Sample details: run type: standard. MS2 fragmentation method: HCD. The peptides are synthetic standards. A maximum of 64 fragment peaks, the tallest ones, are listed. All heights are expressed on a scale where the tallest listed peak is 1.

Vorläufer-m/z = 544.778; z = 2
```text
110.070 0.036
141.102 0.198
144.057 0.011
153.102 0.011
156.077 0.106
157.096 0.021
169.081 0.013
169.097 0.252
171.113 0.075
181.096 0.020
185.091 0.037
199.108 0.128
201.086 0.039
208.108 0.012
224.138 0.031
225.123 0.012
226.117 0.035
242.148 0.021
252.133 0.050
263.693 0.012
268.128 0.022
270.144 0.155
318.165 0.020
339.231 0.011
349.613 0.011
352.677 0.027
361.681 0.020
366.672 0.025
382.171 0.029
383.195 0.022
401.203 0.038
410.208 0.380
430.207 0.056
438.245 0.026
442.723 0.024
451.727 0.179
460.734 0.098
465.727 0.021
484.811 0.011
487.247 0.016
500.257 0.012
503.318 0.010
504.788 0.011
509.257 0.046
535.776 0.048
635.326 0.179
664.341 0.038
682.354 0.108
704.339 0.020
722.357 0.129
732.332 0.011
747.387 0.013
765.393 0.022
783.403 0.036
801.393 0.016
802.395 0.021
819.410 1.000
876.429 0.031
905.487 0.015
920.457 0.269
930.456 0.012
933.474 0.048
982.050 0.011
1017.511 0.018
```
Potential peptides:
* APTPSPRPEH, probability 0.99
Molecular formula: C47H73N15O15
Calculated mass: 1087.5411 Da
Matched intensity: 85%
Assignments:
ion	m/z
Imm-H	110.070
a2	141.102
y1	156.077
PS-CO internal	157.096
b2	169.097
PT-CO internal	171.113
PT-H2O internal	181.096
PS internal	185.091
PT internal	199.108
a3	242.148
b3-H2O	252.133
b3	270.144
y5²⁺	318.165
y6-H2O²⁺	352.677
y6²⁺	361.681
y3	382.171
y7-H2O²⁺	401.203
y7²⁺	410.208
PSPR internal	438.245
y8-H2O²⁺	451.727
y8²⁺	460.734
y9-H2O²⁺	500.257
y9²⁺	509.257
precursor-H2O²⁺	535.776
y5	635.326
PSPRPE internal	664.341
y6-H2O	704.339
y6	722.357
y7-H2O	801.393
y7	819.410
a9	905.487
y8	920.457
b9	933.474
y9	1017.511